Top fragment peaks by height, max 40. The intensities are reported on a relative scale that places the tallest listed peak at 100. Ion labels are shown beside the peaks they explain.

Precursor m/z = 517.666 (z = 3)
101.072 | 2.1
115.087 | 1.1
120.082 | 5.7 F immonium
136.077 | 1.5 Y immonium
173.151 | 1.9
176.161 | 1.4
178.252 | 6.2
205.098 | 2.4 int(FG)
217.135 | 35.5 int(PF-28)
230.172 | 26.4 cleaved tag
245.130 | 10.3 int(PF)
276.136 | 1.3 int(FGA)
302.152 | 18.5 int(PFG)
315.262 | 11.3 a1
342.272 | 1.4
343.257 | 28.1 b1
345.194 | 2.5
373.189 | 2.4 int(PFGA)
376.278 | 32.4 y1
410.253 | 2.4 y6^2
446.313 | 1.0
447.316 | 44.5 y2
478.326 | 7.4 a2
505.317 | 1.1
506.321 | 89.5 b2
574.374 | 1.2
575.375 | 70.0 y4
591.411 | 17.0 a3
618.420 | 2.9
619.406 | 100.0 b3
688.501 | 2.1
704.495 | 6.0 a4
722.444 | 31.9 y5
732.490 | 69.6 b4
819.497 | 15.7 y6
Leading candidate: [TMT6plex]-IYILPFGAAK[TMT6plex] (prob. 0.99)
Formula: C71[13C]8H125N13[15N]2O16 | Monoisotopic mass: 1549.9638 Da | Intensity explained: 96% | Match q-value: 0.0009 | Source protein: Methylenetetrahydrofolate reductase (Dhaf_0077, B8FY41) | Protein positions: 227-236 | Neutral mass: 1549.976 Da | Residues whose order the peaks leave open: G7-A8

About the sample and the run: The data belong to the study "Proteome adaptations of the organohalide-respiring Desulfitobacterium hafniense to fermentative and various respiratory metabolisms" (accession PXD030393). organism=Desulfitobacterium hafniense DCB-2. The sample: strain: DCB-2; material: cells; extract: OFF-Gel peptide fraction; fraction: 12. Proteins were digested with trypsin. Instrument: Orbitrap Fusion Lumos; fragmentation: HCD.